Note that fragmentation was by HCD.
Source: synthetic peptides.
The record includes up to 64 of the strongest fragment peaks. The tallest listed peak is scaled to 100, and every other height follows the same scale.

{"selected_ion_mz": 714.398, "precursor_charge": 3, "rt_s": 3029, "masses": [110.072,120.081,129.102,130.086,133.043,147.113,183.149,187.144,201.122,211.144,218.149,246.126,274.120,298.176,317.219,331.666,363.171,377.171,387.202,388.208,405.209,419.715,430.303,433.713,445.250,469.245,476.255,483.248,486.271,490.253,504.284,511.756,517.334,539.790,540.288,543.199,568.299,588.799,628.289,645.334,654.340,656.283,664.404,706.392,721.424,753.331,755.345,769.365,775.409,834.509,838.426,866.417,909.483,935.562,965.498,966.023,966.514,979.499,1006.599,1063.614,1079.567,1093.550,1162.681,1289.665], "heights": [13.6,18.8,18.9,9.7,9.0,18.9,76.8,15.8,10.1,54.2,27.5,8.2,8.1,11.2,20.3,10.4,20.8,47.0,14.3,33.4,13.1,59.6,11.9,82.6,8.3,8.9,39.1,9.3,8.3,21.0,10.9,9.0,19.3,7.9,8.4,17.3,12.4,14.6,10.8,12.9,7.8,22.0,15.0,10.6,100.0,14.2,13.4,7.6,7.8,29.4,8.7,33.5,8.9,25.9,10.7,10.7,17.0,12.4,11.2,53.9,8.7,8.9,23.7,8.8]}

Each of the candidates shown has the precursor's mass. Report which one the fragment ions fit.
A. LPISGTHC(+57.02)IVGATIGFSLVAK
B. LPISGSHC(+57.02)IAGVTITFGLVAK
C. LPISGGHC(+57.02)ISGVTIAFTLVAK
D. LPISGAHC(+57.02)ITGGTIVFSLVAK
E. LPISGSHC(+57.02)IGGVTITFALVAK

A fits best.

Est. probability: 99%
Explained peaks:
110.072: imm(H)
120.081: imm(F)
129.102: y1-H2O
130.086: y1-NH3
133.043: imm(C(cam))
147.113: y1
183.149: a2
201.122: y2-NH3
211.144: b2
218.149: y2
246.126: int(C(+57.02)I-CO)
274.120: int(C(+57.02)I)
298.176: int(PIS)
317.219: y3
430.303: y4
433.713: b8++
490.253: b9++
517.334: y5
539.790: b10++
540.288: b10++ 13C
568.299: b11++
645.334: b13-H2O++
654.340: b13++
664.404: y6
706.392: b7
721.424: y7
834.509: y8
838.426: a8
866.417: b8
909.483: y18++
935.562: y9
966.023: y19++
979.499: b9
1006.599: y10
1063.614: y11
1162.681: y12
1289.665: b13-H2O